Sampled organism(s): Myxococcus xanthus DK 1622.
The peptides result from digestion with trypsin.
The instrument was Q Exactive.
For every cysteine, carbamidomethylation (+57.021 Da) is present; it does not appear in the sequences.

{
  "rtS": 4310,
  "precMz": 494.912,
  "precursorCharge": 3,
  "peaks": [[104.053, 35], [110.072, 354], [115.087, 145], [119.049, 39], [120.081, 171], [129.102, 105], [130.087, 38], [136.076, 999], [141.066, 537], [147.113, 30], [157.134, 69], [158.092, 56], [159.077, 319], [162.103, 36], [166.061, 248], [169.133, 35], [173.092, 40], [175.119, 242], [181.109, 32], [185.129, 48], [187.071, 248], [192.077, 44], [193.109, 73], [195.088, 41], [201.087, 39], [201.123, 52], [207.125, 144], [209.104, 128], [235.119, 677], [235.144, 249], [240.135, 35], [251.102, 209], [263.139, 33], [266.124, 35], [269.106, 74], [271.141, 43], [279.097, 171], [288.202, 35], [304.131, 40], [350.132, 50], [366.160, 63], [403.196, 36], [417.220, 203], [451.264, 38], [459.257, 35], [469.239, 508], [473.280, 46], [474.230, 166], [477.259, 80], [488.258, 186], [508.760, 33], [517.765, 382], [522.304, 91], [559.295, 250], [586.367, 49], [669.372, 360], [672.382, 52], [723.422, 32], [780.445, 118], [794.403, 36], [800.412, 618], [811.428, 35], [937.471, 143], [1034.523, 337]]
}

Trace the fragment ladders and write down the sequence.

Precursor at m/z 494.912 and 3+, hence neutral mass 1481.714 Da.

The y ladder begins at 19.018 (water plus a proton) and is read from the C-terminus:
y1 175.119: +156.101 = R
y2 288.202: +113.083 = L/I
y3 451.264: +163.062 = Y
y4 522.304: +71.040 = A
y5 669.372: +147.068 = F
y6 800.412: +131.040 = M
y7 937.471: +137.059 = H
y8 1034.523: +97.052 = P
Last y ion to whole peptide (MH+): 448.20 = a stretch of undetermined residues

From the N-terminus, the b series, with one proton (1.007) as its origin:
b ion 187.071: +186.064 = a gap that fits W, or A + D, or E + G (order open)
b ion 350.132: +163.061 = Y

The complement of y 1034.523 lies 99.07 from b 350.132: V

The steps fix [gap 186.064]YVPHMFAYLR, where a mass stands for residues that they leave open. Any L could be I.

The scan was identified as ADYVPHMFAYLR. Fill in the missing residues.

The gap of 186.064 is AD, calculated 186.064.
Peptide mass: 1481.713 Da (calculated).

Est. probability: 0.99
Annotated peaks: immonium M at 104.053, immonium H at 110.072, immonium F at 120.081, immonium Y at 136.076, y1-NH3 at 158.092, a2 at 159.077, y1 at 175.119, b2 at 187.071, int PH-CO at 207.125, int PH at 235.119, int YV-CO at 235.144, int DY-CO at 251.102, int YV at 263.139, int HM at 269.106, int DY at 279.097, y2 at 288.202, b3 at 350.132, int PHM at 366.160, y3 at 451.264, y7++ at 469.239, y8++ at 517.765, y4 at 522.304, y5 at 669.372, y6 at 800.412, y7 at 937.471, y8 at 1034.523
Probably co-isolated: VGNLLDQALAAGANR, 3+, precursor 494.94. Ions: b3 at 271.141, y4 at 417.220, y5 at 488.258, y6 at 559.295, y7 at 672.382, b8 at 811.428